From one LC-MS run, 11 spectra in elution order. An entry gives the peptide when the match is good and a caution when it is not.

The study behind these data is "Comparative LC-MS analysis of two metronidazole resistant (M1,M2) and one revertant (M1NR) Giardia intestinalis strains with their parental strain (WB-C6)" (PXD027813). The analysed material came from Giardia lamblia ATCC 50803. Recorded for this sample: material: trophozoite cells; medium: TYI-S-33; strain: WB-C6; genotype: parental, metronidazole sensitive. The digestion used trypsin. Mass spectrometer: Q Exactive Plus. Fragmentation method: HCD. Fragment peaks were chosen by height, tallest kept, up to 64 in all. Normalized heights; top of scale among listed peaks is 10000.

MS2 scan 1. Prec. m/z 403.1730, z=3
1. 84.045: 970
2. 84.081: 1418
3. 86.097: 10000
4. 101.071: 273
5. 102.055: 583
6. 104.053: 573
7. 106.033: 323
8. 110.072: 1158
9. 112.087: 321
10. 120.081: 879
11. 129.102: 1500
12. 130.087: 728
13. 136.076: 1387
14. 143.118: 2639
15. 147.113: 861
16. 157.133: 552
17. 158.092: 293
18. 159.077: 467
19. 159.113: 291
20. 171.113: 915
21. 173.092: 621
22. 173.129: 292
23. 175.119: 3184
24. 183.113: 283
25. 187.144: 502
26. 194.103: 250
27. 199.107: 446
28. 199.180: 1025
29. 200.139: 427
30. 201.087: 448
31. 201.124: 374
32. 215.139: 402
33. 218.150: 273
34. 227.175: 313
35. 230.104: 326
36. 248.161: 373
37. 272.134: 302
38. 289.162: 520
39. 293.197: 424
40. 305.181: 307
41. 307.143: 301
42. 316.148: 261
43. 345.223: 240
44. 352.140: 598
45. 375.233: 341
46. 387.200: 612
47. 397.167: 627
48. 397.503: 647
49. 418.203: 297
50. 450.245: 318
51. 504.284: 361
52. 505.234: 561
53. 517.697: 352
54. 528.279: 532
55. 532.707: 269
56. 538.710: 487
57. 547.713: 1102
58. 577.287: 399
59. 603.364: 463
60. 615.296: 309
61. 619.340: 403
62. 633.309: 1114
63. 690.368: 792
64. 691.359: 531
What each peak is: 175.119 y1 +R; 289.162 y2 +N; 418.203 y3 +E; 505.234 y4 +S; 547.713 y9²⁺; 171.113 b2 +LG; 352.140 b6²⁺; 158.092 y1-NH3; 272.134 y2-NH3; 538.710 y9-H2O²⁺; 143.118 a2; 397.167 prec-H2O³⁺; 84.045 imm E-H2O; 86.097 imm L/I; 102.055 imm E; 110.072 imm H; 112.087 imm R-NH3; 397.503 prec-H2O³⁺+i
Peptide call: LGIHEDSENR + a calcium ion in place of two protons (+37.947 Da) (site open) (fairly high, 90%)
Protein's organism: Giardia intestinalis
Observed mass: 1206.497 Da

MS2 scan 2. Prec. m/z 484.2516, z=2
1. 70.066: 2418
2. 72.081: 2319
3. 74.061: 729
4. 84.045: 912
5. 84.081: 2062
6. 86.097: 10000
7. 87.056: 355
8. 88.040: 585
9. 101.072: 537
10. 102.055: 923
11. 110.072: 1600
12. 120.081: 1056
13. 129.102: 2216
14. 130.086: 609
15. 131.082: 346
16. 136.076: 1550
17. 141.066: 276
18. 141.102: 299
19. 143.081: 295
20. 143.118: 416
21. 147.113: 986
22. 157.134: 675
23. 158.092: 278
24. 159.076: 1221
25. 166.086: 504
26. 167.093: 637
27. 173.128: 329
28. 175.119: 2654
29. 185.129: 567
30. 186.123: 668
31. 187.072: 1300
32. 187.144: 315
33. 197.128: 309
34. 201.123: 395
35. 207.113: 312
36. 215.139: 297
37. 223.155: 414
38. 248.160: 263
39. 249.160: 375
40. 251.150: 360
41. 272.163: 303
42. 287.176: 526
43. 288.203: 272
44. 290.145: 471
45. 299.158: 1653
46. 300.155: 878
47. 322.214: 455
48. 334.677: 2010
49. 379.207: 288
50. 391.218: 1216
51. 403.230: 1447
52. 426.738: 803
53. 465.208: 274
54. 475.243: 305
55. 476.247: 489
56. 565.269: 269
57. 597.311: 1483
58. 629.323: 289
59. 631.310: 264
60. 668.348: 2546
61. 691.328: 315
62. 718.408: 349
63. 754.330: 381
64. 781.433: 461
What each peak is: 175.119 y1 +R; 290.145 y2 +D; 403.230 y3 +L; 597.311 y4 +H(cam); 299.158 y4²⁺; 668.348 y5 +A; 334.677 y5²⁺; 781.433 y6 +I; 391.218 y6²⁺; 426.738 y7²⁺ +A; 187.072 b2 +DA; 300.155 b3 +I; 565.269 b5 +AH(cam); 158.092 y1-NH3; 88.040 a1; 159.076 a2; 272.163 a3; 475.243 prec-H2O²⁺; 157.134 AI-CO internal; 185.129 AI internal; 379.207 IAH(cam) internal; 86.097 imm L/I; 110.072 imm H
Peptide call: DAIAH(cam)LDR (fairly high, 90%)
Formula: C40H66N14O14
Bond coverage: 7 of 7
Observed mass: 966.489 Da

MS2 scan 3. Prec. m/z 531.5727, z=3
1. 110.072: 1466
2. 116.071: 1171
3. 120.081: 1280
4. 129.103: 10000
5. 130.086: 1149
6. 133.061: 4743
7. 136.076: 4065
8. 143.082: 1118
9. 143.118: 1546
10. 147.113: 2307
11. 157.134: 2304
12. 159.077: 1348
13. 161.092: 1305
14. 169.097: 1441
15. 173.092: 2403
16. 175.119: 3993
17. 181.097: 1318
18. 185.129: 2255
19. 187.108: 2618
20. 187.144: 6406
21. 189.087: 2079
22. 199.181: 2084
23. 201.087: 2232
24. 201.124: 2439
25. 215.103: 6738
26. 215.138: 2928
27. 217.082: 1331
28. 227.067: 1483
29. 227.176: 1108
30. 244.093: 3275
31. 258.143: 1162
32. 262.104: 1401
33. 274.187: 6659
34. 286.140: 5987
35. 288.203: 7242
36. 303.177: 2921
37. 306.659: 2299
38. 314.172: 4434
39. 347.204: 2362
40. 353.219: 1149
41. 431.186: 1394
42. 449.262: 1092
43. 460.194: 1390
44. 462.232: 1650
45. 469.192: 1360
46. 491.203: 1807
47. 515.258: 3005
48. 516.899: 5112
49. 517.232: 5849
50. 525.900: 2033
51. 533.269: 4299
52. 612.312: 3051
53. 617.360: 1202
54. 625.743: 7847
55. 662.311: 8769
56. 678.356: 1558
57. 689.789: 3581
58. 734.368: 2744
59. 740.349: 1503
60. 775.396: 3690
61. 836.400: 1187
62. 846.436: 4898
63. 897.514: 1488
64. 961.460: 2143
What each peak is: 175.119 y1 +R; 303.177 y3 +AG; 515.258 y5 +PD; 612.312 y6 +P; 306.659 y6²⁺; 625.743 y11²⁺; 689.789 y12²⁺ +K; 460.194 y12³⁺; 215.138 b2 +TL; 491.203 b8²⁺; 187.144 a2; 525.900 prec-NH3³⁺; 244.093 DAG internal
Peptide call: TLKPEMENPPDAGR with a calcium ion in place of two protons (+37.947 Da); the site is not settled (low, 40%)
Observed mass: 1591.696 Da

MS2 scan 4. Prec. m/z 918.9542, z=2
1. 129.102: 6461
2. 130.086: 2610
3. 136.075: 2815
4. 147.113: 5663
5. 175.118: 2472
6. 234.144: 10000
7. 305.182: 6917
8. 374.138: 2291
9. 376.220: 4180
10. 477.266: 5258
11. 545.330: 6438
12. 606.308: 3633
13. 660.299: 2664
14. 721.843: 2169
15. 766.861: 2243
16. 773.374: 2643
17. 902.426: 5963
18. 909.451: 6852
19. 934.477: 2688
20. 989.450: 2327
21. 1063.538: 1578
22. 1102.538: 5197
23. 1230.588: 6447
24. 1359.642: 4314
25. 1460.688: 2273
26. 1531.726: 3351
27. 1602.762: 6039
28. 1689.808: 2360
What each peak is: 147.113 y1 +K; 234.144 y2 +S; 305.182 y3 +A; 376.220 y4 +A; 477.266 y5 +T; 606.308 y6 +E; 934.477 y9 +SLQ; 1063.538 y10 +E; 660.299 b6; 773.374 b7 +I; 902.426 b8 +E; 989.450 b9 +S; 1102.538 b10 +L; 1230.588 b11 +Q; 1359.642 b12 +E; 1460.688 b13 +T; 1531.726 b14 +A; 1602.762 b15 +A; 1689.808 b16 +S; 129.102 y1-H2O; 130.086 y1-NH3; 721.843 b13-H2O²⁺; 909.451 prec-H2O²⁺
Peptide call: GRTESEIESLQETAASK isolated at M+1 (high, 99%)
Formula: C74H126N22O32
Bond coverage: 11 of 16
Protein's organism: Giardia intestinalis
Observed mass: 1835.894 Da (M+1 peak)

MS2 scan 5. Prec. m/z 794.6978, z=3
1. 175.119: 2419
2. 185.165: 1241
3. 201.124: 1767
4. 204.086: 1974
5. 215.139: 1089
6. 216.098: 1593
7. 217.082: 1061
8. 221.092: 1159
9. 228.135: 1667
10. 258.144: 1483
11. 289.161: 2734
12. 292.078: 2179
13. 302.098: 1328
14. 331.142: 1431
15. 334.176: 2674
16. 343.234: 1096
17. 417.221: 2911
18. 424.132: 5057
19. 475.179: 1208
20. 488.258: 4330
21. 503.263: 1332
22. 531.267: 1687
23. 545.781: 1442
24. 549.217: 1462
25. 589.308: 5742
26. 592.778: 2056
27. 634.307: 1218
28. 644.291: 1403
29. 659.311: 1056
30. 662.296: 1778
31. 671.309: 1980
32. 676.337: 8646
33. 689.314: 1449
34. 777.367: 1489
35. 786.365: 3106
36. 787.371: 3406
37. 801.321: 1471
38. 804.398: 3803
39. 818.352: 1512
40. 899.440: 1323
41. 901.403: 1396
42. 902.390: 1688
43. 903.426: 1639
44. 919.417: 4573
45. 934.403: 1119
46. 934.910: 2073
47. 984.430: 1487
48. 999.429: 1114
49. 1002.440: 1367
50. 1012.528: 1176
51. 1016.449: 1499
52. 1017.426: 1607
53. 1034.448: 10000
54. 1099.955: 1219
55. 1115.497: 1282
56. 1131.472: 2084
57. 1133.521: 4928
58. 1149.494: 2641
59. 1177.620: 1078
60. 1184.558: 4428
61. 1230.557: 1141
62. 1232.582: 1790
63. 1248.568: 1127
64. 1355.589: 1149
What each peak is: 175.119 y1 +R; 289.161 y2 +N; 417.221 y3 +Q; 488.258 y4 +A; 589.308 y5 +T; 676.337 y6 +S; 804.398 y7 +Q; 1034.448 y9 +DD; 1133.521 y10 +V; 1232.582 y11 +V; 903.426 y16²⁺; 475.179 b5; 689.314 b7 +TL; 818.352 b8 +E; 919.417 b9 +T; 1149.494 b11 +TE; 1248.568 b12 +V; 659.311 y6-NH3; 787.371 y7-NH3; 1016.449 y9-H2O; 1017.426 y9-NH3; 1115.497 y10-H2O; 671.309 b7-H2O; 801.321 b8-NH3; 901.403 b9-H2O; 902.390 b9-NH3; 1002.440 b10-H2O; 1131.472 b11-H2O; 1230.557 b12-H2O; 215.139 TL internal; 216.098 NT internal
Peptide call: SGDNTTLETTEVVDDQSTAQNR isolated at M+1 (high, 99%)
Formula: C93H153N29O44
Bond coverage: 15 of 21
Protein's organism: Giardia intestinalis
Observed mass: 2381.072 Da (M+1 peak)

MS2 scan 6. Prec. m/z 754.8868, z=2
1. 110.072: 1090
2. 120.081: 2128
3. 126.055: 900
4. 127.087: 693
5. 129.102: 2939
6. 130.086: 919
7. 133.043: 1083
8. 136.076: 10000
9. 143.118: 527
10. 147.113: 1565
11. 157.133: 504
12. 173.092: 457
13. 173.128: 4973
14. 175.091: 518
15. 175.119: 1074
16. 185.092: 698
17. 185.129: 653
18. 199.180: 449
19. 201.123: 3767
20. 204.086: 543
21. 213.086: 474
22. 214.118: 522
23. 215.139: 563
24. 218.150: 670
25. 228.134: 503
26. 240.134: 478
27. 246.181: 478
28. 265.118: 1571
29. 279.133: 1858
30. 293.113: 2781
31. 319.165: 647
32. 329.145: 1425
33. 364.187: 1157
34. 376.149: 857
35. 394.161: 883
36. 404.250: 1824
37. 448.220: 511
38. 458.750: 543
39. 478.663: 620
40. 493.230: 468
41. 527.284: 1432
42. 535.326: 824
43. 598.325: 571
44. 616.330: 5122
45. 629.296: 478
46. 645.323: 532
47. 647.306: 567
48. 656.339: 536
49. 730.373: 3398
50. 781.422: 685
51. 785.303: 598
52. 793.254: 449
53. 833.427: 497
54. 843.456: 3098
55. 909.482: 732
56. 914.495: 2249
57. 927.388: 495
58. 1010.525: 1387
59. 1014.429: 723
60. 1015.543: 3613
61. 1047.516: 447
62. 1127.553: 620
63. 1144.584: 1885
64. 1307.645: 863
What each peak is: 147.113 y1 +K; 246.181 y2 +V; 404.250 y4 +GT; 616.330 y6 +PD; 730.373 y7 +N; 843.456 y8 +L; 914.495 y9 +A; 1015.543 y10 +T; 1144.584 y11 +E; 1307.645 y12 +Y; 201.123 b2 +SL; 364.187 b3 +Y; 493.230 b4 +E; 129.102 y1-H2O; 130.086 y1-NH3; 598.325 y6-H2O; 1127.553 y11-NH3; 645.323 y12-H2O²⁺; 647.306 b6-H2O; 173.128 a2; 157.133 AL-CO internal; 173.092 TA internal; 185.092 PD-CO internal; 185.129 AL internal; 213.086 PD internal; 228.134 LN internal; 265.118 YE-CO internal; 293.113 YE internal; 376.149 YET-H2O internal; 394.161 YET internal; 136.076 imm Y
Peptide call: SLYETALNPDGTVK isolated at M+1 (high, 99%)
Formula: C66H106N16O24
Bond coverage: 10 of 13
Protein's organism: Giardia intestinalis
Observed mass: 1507.759 Da (M+1 peak)

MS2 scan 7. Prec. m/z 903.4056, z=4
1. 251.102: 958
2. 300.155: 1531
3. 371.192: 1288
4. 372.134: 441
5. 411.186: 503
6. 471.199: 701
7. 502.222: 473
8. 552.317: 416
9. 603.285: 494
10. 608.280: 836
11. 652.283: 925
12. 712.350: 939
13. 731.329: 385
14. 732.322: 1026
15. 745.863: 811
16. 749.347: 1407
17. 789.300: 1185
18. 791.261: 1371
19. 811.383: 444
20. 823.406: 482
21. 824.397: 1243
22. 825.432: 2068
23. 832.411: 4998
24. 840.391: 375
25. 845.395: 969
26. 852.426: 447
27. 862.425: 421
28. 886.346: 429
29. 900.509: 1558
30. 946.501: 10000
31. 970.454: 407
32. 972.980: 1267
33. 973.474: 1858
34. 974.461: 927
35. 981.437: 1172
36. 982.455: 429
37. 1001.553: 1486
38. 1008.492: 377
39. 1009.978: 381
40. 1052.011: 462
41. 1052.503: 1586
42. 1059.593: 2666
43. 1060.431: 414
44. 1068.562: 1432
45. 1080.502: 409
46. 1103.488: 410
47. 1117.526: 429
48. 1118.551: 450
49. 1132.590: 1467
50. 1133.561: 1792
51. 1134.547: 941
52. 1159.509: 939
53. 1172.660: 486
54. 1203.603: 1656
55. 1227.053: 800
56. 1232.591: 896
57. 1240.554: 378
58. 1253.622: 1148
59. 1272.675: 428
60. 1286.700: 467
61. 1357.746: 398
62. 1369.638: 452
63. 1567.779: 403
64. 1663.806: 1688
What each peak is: 552.317 y4; 712.350 y5 +C(cam); 825.432 y6 +I; 1068.562 y9 +GSV; 1253.622 y11 +GQ; 1663.806 y15; 832.411 y15²⁺; 791.261 b8; 1060.431 b11 +IVG; 1159.509 b12 +V; 823.406 y15-H2O²⁺; 982.455 y18-H2O²⁺; 886.346 b9-H2O; 372.134 PNC(cam) internal; 411.186 PPTN(deam) internal
Peptide call: C(cam)AADSDNGIVGVPNC(cam)VSC(cam)APPTN(deam)GQGSVIC(cam)YITR (fairly high, 85%)
Formula: C147H236N44O54S4
Bond coverage: 9 of 33
Protein's organism: Giardia intestinalis
Observed mass: 3609.593 Da

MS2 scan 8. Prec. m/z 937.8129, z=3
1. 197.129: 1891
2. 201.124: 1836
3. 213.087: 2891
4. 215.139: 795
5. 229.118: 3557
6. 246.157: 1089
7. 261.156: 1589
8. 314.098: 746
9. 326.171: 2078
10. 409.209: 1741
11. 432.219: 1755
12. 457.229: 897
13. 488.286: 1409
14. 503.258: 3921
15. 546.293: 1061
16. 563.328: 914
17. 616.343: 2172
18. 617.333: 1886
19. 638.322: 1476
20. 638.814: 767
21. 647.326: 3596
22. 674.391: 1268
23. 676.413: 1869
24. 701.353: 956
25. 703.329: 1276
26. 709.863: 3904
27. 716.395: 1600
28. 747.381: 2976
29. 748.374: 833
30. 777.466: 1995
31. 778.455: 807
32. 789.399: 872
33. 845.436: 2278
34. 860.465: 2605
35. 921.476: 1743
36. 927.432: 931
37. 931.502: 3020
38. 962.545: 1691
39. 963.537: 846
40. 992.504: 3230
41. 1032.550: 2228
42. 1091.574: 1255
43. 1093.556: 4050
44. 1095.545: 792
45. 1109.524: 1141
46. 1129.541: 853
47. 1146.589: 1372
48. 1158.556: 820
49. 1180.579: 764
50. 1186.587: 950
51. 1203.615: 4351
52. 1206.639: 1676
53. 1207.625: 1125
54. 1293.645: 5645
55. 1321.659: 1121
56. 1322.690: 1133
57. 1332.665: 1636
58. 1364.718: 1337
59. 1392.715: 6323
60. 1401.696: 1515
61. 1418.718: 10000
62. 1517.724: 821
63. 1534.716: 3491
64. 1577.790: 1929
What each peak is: 261.156 y2 +NK; 488.286 y4 +NL; 617.333 y5 +E; 716.395 y6 +V; 845.436 y7 +E; 992.504 y8 +F; 1093.556 y9 +T; 1206.639 y10 +L; 1321.659 y11 +D; 1418.718 y12 +P; 709.863 y12²⁺; 563.328 b5; 676.413 b6 +L; 777.466 b7 +T; 962.545 b9 +GQ; 1091.574 b10 +E; 546.293 b10²⁺; 1293.645 b12 +SD; 647.326 b12²⁺; 1392.715 b13 +V; 1332.665 b24²⁺; 1401.696 y12-NH3; 701.353 y12-NH3²⁺; 638.322 b12-H2O²⁺; 638.814 b12-NH3²⁺; 1364.718 a13; 197.129 VP internal; 201.124 DL-CO internal; 213.087 PD internal; 215.139 LT internal; 229.118 DL internal; 326.171 PDL internal; 703.329 PDLTFE internal
Peptide call: LALQHLTGQESDVPDLTFEVENLNK isolated at M+1 (high, 99%)
Formula: C123H196N32O43
Bond coverage: 17 of 24
Protein's organism: Giardia intestinalis
Observed mass: 2810.417 Da (M+1 peak)

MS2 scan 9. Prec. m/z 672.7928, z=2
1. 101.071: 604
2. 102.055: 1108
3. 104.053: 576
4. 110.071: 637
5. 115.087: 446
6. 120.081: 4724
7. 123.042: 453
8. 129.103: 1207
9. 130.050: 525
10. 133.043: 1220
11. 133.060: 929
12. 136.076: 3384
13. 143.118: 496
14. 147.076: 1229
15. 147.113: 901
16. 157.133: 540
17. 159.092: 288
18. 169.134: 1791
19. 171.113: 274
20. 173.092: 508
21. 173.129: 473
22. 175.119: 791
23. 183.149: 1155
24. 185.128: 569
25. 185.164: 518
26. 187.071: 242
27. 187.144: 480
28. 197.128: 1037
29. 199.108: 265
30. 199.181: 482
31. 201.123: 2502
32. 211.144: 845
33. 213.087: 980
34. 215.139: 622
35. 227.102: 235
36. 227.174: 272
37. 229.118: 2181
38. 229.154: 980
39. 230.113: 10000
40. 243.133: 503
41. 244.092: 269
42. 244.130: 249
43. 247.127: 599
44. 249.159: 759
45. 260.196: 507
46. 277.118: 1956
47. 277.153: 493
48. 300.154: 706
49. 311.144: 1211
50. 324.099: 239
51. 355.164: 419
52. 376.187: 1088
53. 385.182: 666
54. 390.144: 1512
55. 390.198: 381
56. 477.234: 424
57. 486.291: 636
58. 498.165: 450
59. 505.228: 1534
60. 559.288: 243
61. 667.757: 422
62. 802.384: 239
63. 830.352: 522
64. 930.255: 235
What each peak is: 133.060 y1 +N; 230.113 y2 +P; 390.144 y3 +C(cam); 229.118 b2 +DL; 376.187 b3 +F; 505.228 b4 +E; 213.087 y2-NH3; 201.123 a2; 477.234 a4; 215.139 EI-CO internal; 243.133 EI internal; 277.118 FE internal; 324.099 YC(cam) internal; 498.165 SSYC(cam) internal; 102.055 imm E; 120.081 imm F; 133.043 imm C(cam); 136.076 imm Y
Peptide call: DLFEISSYC(cam)PN (high, 99%)
Formula: C59H85N13O21S
Bond coverage: 6 of 10
Protein's organism: Giardia intestinalis
Observed mass: 1343.571 Da
Cleavage: one end was not made by the enzyme

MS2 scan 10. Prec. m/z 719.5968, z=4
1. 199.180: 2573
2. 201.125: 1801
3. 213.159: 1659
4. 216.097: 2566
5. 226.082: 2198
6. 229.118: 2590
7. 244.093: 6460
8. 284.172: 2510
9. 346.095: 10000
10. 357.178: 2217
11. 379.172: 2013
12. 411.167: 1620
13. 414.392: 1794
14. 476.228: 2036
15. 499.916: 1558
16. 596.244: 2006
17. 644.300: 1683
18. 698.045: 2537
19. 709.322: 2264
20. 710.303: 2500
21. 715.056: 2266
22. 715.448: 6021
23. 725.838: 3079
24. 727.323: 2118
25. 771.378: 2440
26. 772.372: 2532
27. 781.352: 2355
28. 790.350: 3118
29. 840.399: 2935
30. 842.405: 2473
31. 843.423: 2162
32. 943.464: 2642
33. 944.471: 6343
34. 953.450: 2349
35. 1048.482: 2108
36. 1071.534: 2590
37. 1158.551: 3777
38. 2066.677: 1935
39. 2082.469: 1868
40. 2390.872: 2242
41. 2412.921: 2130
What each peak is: 284.172 y2 +HK; 771.378 y6; 842.405 y7 +A; 943.464 y8 +T; 1071.534 y9 +Q; 1158.551 y10 +S; 725.838 y12²⁺ +EY; 790.350 y13²⁺ +E; 244.093 b3 +GDA; 953.450 b10; 781.352 y13-H2O²⁺; 226.082 b3-H2O; 411.167 b5-H2O; 709.322 b8-NH3; 216.097 a3; 357.178 LNE internal; 944.471 y8+i
Peptide call: GDAANSPILNELVEEYSQTAEC(cam)VVHK isolated at M+2 (medium, 65%); or GDAAN(deam)SPILNELVEEYSQTAEC(cam)VVHK isolated at M+1 (very low, 25%)
The extra dalton could be deamidation or an isotope peak.
Protein's organism: Giardia intestinalis
Observed mass: 2874.358 Da (M+2 peak)

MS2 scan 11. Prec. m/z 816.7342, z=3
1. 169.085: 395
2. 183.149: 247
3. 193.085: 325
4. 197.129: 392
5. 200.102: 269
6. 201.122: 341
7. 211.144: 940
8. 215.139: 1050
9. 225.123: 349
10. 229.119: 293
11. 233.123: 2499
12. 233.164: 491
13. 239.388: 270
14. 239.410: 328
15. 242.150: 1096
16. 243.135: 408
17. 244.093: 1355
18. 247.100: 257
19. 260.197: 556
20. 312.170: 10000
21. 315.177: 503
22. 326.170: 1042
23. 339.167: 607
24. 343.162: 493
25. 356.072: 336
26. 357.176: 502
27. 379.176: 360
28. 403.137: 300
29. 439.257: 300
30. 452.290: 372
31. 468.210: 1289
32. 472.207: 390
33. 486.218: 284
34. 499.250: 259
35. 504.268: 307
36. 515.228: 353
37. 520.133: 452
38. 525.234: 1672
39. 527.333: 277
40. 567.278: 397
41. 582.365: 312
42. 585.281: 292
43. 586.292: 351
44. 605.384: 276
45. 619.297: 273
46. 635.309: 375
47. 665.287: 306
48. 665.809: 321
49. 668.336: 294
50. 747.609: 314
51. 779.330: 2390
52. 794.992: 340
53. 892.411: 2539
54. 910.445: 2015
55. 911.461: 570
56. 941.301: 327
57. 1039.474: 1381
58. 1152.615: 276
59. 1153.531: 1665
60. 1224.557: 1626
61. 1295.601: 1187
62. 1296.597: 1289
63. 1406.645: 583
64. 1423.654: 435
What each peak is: 260.197 y2 +LK; 504.268 y4 +ED; 619.297 y5 +D; 779.330 y6 +C(cam); 892.411 y7 +I; 1039.474 y8 +F; 1153.531 y9 +N; 1224.557 y10 +A; 1295.601 y11 +A; 1423.654 y12 +Q; 243.135 b2 +EL; 357.176 b3 +N; 486.218 b4 +E; 585.281 b5 +V; 910.445 b8 +DPL; 1406.645 y12-NH3; 225.123 b2-H2O; 339.167 b3-H2O; 468.210 b4-H2O; 567.278 b5-H2O; 215.139 a2; 326.170 DPL internal; 343.162 NEV internal; 439.257 DPLL internal; 452.290 PLLQ internal; 520.133 C(cam)DED internal; 1296.597 y11+i
Peptide call: ELNEVDPLLQAANFIC(cam)DEDLK isolated at M+2 (high, 99%)
Formula: C106H168N26O38S
Bond coverage: 15 of 20
Protein's organism: Giardia intestinalis
Observed mass: 2447.181 Da (M+2 peak)